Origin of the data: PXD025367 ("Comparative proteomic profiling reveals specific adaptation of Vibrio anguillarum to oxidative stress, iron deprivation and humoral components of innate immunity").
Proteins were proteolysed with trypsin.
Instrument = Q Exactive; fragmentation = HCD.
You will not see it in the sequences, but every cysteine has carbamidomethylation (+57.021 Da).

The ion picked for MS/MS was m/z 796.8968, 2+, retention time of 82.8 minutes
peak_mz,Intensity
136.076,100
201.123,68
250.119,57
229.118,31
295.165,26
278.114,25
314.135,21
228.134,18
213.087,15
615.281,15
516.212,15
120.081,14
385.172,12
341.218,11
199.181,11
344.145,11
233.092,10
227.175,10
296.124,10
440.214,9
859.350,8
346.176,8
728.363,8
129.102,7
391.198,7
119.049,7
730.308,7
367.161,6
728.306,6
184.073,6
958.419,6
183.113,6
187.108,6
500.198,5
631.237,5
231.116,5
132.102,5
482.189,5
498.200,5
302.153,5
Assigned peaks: 132.102 = y1 | 295.165 = y2 | 229.118 = b2 | 344.145 = b3 | 728.306 = b7 | 859.350 = b8 | 958.419 = b9 | 391.198 = y3-H2O | 201.123 = a2 | 199.181 = internal-LI-CO | 213.087 = internal-DP | 227.175 = internal-LI | 228.134 = internal-IN | 231.116 = internal-MV | 250.119 = internal-NY-CO | 278.114 = internal-NY | 296.124 = internal-PDT-H2O | 302.153 = internal-AMV | 314.135 = internal-PDT | 341.218 = internal-LIN | 385.172 = internal-PDTA | 516.212 = internal-PDTAM | 615.281 = internal-PDTAMV | 136.076 = Y immonium
Shortlist:
#1 DLDPDTAMVLINYI, 99%
Mods: none | Intensity explained: 81% | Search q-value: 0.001 | Precursor neutral mass: 1591.779 Da | Order not fixed by the main ion series: D1-L2, P4-A7, L10-N12